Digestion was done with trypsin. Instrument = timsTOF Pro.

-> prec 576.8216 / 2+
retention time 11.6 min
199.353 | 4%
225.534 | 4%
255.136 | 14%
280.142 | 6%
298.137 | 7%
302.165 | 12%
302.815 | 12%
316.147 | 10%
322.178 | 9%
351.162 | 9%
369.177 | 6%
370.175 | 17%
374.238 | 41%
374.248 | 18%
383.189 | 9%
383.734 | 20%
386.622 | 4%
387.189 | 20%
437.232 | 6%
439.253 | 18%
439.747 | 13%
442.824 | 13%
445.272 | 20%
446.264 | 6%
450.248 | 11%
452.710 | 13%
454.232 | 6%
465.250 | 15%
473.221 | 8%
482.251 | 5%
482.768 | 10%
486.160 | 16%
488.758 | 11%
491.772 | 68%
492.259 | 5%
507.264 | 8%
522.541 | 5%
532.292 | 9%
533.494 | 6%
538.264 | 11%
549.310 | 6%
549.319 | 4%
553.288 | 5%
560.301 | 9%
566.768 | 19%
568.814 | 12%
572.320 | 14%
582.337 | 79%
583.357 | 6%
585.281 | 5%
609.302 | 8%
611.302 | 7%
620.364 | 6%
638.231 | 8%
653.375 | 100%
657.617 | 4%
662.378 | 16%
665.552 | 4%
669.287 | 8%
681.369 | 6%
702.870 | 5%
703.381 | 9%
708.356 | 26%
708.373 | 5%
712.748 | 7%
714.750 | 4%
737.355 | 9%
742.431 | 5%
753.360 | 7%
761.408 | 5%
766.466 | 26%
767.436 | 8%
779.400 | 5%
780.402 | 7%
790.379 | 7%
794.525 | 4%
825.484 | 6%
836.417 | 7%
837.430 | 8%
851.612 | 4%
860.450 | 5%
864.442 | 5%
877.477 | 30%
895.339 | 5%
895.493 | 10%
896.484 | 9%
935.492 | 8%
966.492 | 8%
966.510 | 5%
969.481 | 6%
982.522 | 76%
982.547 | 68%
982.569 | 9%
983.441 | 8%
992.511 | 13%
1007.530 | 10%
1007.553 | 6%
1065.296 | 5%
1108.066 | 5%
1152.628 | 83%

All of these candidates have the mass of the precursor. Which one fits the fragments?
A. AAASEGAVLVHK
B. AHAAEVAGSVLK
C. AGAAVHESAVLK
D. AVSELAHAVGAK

D

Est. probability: 0.99
Peak annotations: {"374.24": "y4", "445.27": "y5 +A", "582.34": "y6 +H", "653.38": "y7 +A", "766.47": "y8 +L", "383.73": "y8++", "895.49": "y9 +E", "982.52": "y10 +S", "491.77": "y10++", "387.19": "b4", "708.37": "b7 +LAH", "779.40": "b8 +A", "439.75": "b9++ +V", "935.49": "b10 +G", "877.48": "y9-H2O", "439.25": "y9-H2O++", "482.77": "y10-H2O++", "532.29": "y11-H2O++", "369.18": "b4-H2O", "553.29": "b6-H2O", "761.41": "b8-H2O", "860.45": "b9-H2O", "280.14": "int AHA"}